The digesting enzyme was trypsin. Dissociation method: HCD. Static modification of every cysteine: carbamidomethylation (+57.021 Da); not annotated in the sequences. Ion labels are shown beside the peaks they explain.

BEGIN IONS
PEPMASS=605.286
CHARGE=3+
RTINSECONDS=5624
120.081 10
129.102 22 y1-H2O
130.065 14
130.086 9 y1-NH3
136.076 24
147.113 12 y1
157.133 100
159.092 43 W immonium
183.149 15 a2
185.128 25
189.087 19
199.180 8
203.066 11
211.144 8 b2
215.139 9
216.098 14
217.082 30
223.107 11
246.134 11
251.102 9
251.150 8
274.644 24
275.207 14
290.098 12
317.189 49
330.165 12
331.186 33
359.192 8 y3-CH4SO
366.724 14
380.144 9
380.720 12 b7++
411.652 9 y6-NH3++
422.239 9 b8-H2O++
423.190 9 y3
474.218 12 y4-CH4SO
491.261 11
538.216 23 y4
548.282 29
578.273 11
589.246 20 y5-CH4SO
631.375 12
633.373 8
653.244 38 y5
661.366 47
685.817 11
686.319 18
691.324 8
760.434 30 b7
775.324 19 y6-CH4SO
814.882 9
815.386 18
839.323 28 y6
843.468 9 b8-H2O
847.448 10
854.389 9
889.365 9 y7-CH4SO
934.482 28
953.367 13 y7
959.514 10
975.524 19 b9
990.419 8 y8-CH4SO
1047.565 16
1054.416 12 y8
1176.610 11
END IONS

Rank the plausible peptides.
PIEHGIITNWDDM[Oxidation]EK
Chance of being right: 99%

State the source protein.
Actin, alpha skeletal muscle (ACTA1, P68133), residues 72 to 86; number of other genes with the same peptide: 3.

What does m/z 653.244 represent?
Identity of m/z 653.244: y5 - the last 5 residues (DDMEK), charge 1+.

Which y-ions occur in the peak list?
y1, y3, y4, y5, y6, y7 and y8.

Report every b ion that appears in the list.
b2, b7 and b9.